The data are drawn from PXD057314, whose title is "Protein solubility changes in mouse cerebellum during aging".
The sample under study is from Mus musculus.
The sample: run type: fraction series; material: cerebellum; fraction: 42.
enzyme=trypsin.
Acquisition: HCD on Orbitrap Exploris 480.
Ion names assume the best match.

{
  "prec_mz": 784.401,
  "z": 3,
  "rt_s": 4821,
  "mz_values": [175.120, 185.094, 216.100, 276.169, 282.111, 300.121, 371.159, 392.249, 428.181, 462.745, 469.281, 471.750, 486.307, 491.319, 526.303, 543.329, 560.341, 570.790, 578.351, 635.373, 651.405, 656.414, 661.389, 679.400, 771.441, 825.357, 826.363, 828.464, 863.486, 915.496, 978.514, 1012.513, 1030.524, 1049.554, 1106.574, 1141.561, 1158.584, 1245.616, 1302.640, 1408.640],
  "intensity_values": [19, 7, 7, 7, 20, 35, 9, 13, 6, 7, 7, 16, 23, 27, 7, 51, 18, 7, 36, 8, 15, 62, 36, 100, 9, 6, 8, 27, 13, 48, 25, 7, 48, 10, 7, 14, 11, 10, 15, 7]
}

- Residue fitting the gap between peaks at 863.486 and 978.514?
  The observed gap, 115.028, agrees with the residue mass of aspartate (D), 115.027.

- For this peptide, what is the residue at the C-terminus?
  Arginine (R).

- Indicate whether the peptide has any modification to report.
  Yep: a TMTpro tag on the N-terminus.

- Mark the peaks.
  b4 679.400, y6 656.414, y5 543.329, y10 1030.524, y9 915.496, b4-H2O 661.389, b3 578.351, internal-PSD 300.121, y8 828.464, b2 491.319, b7 978.514, y4 486.307, internal-PSD-H2O 282.111, y1 175.120, b3-H2O 560.341, a4 651.405, y13 1302.640, y11-NH3 1141.561, b1 392.249, b6 863.486, y11 1158.584, b8 1049.554, y12 1245.616, internal-PSDA 371.159, y7 771.441, y11-H2O++ 570.790, b9 1106.574, internal-PS 185.094, y5-NH3 526.303, internal-SQ 216.100, y2 276.169, y4-NH3 469.281, y10-H2O 1012.513, internal-PSDAG 428.181

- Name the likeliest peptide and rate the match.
  1) [TMTpro]-SVSTPSDAGSQDSGDLGPLTR	near certain

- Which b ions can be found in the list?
  b1, b2, b3, b4, b6, b7, b8 and b9.

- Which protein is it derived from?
  Cytoplasmic dynein 1 intermediate chain 1 (Dync1i1, O88485), residues 85 to 105.

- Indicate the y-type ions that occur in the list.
  y1, y2, y4, y5, y6, y7, y8, y9, y10, y11, y12 and y13.

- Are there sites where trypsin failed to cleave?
  No.